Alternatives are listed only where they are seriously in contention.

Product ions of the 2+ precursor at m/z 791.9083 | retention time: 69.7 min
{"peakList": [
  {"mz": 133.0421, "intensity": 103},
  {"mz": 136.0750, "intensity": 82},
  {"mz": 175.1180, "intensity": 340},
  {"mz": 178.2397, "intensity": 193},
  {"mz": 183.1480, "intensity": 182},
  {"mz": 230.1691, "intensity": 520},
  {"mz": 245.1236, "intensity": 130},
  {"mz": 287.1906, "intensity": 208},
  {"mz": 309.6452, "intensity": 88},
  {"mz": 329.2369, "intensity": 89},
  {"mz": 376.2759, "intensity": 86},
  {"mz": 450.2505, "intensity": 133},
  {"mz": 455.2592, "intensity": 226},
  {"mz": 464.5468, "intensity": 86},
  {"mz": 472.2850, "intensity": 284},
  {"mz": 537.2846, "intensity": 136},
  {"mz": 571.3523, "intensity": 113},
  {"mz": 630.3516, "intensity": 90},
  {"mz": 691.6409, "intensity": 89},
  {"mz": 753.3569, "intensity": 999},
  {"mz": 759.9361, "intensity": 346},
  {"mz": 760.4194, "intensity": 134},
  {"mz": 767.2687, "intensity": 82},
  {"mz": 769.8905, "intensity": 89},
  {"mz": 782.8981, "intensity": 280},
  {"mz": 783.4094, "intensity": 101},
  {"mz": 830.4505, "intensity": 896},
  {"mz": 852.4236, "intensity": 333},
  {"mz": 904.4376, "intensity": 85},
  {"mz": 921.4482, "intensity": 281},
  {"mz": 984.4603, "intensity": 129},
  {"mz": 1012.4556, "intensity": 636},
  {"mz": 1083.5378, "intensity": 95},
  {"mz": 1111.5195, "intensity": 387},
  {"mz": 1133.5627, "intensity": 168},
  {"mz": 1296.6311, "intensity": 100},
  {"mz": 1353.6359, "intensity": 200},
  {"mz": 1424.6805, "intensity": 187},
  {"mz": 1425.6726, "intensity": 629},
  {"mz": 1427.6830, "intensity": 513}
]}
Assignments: 175.1180 (y1 +R), 472.2850 (y4 +PIS), 571.3523 (y5 +V), 830.4505 (y7 +VC[Carbamidomethyl]), 1133.5627 (y10 +STD), 287.1906 (b1 +[TMT6plex]-G), 450.2505 (b2 +Y), 537.2846 (b3 +S), 753.3569 (b5 +TD), 852.4236 (b6 +V), 1012.4556 (b7 +C[Carbamidomethyl]), 1111.5195 (b8 +V), 245.1236 (y2-NH3), 455.2592 (y4-NH3), 984.4603 (a7), 782.8981 (precursor-H2O 2+), 133.0421 (immonium C(cam)), 136.0750 (immonium Y), 230.1691 (intact tag)
Potential peptides:
1) [TMT6plex]-GYSTDVC[Carbamidomethyl]VPISR, confident
Mods: a TMT 6/10/11-plex tag on the N-terminus and carbamidomethylation on C7
Molecular formula: C65[13C]4H112N17[15N]O22S
Share of listed intensity explained: 62%
Protein: D-lactate dehydrogenase (cytochrome) (LDHD, A0ABI7W2B1)
Taxon: Felis catus
Order taken from the database: T4-D5, P9-S11

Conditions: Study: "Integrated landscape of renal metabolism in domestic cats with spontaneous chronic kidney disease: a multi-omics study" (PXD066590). organism=Felis catus. The sample: material: kidney cortex. Protease: trypsin. Instrument of acquisition: Orbitrap Fusion Lumos.